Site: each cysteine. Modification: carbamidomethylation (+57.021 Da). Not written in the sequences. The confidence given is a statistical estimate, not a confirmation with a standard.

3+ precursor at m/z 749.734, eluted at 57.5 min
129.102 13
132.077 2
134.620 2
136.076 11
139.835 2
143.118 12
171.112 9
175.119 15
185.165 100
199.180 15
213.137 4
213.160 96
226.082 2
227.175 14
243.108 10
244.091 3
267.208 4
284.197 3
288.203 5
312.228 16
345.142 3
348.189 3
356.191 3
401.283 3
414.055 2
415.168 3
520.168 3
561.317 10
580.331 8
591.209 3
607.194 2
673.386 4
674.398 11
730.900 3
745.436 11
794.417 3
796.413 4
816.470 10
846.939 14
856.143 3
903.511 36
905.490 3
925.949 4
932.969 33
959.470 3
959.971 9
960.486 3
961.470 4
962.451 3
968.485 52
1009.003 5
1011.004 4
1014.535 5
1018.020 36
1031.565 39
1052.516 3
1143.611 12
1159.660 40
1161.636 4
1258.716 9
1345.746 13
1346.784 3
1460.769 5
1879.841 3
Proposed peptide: VLVAGDTMDSVKQSAALCLLR
Assignment confidence: 99%
Modified residues: only the fixed ones; Monoisotopic mass: 2246.1763 Da; Matched intensity: 84%; Bonds covered: 18 of 20; Protein's organism: Homo sapiens
What each peak is: internal-VA-CO (143.118) | internal-VA (171.112) | y1 (175.119) | a2 (185.165) | internal-LL-CO (199.180) | b2 (213.160) | internal-LL (227.175) | internal-AGD (244.091) | internal-LVA (284.197) | y2 (288.203) | b3 (312.228) | internal-AGDT (345.142) | y3 (401.283) | y4 (561.317) | y10^2 (580.331) | y12^2 (673.386) | y5 (674.398) | y13^2 (730.900) | y6 (745.436) | y14^2 (796.413) | y7 (816.470) | y15^2 (846.939) | y8 (903.511) | y17^2 (932.969) | y18-H2O^2 (959.470) | y18-NH3^2 (959.971) | y18^2 (968.485) | y19-H2O^2 (1009.003) | y9-NH3 (1014.535) | y19^2 (1018.020) | y9 (1031.565) | y10 (1159.660) | y11 (1258.716) | y12 (1345.746) | y13 (1460.769)

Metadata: The material is from Homo sapiens. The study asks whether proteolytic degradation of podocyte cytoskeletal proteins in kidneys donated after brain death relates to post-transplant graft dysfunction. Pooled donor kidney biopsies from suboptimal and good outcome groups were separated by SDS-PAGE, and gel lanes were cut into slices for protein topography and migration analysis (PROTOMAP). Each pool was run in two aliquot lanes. Conditions of this sample: run type: fraction series; material: kidney cortex biopsy, pooled; fraction: gel slice 08. Cleaved with trypsin. Acquisition was done on Q Exactive HF.